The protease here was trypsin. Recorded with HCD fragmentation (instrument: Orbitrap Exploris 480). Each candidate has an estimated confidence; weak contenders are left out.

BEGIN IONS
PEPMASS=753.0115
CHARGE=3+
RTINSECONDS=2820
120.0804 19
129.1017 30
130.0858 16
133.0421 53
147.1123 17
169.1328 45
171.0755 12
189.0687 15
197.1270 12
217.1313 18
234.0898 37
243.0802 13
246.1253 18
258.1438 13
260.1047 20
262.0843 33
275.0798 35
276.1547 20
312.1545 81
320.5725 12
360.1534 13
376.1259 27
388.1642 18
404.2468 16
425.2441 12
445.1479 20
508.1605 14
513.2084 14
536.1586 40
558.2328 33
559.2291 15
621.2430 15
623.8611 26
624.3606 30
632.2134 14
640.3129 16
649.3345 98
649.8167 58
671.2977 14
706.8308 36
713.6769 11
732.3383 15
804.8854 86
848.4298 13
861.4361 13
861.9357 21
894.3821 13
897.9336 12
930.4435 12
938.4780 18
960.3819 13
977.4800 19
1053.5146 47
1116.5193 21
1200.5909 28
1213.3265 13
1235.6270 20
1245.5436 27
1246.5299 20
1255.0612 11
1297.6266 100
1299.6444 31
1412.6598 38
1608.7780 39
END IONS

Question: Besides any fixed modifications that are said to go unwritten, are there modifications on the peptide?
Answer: Reportable modification: yes; carbamidomethylation on C1 and carbamidomethylation on C4.

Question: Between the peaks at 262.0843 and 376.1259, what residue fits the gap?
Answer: gap=114.0416; residue=asparagine (N); residue mass=114.0429

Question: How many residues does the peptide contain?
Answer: Peptide length = 18 residues.

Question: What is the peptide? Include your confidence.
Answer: C[+57.0215]TNC[+57.0215]LPVDPFDEEYLKEK
Conf.: 0.99

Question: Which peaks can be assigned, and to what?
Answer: [(120.0804, "imm F"), (129.1017, "y1-H2O"), (130.0858, "y1-NH3"), (133.0421, "a1"), (147.1123, "y1"), (169.1328, "PV-CO internal"), (197.1270, "PV internal"), (234.0898, "a2"), (258.1438, "y2-H2O"), (262.0843, "b2"), (275.0798, "NC[+57.0215] internal"), (276.1547, "y2"), (312.1545, "PVD internal"), (360.1534, "DPF internal"), (376.1259, "b3"), (388.1642, "NC[+57.0215]L internal"), (404.2468, "y3"), (508.1605, "a4"), (536.1586, "b4"), (632.2134, "b5-NH3"), (640.3129, "y10-H2O(2+)"), (671.2977, "PVDPFD internal"), (706.8308, "y11(2+)"), (804.8854, "y13(2+)"), (861.4361, "y14(2+)"), (861.9357, "y14(2+) isotope"), (938.4780, "y7"), (960.3819, "b8"), (1053.5146, "y8"), (1200.5909, "y9"), (1297.6266, "y10"), (1412.6598, "y11"), (1608.7780, "y13")]

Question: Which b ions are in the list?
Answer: b2, b3, b4 and b8.

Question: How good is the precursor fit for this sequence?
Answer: Error +2.1 ppm vs. calculated m/z 753.0099.

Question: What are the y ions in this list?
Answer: y1, y2, y3, y7, y8, y9, y10, y11, y13 and y14.

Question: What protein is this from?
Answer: Nuclear protein localization protein 4 homolog 1 (npl-4.1, H2KYU6), residues 41 to 58 (shared; other genes: 1).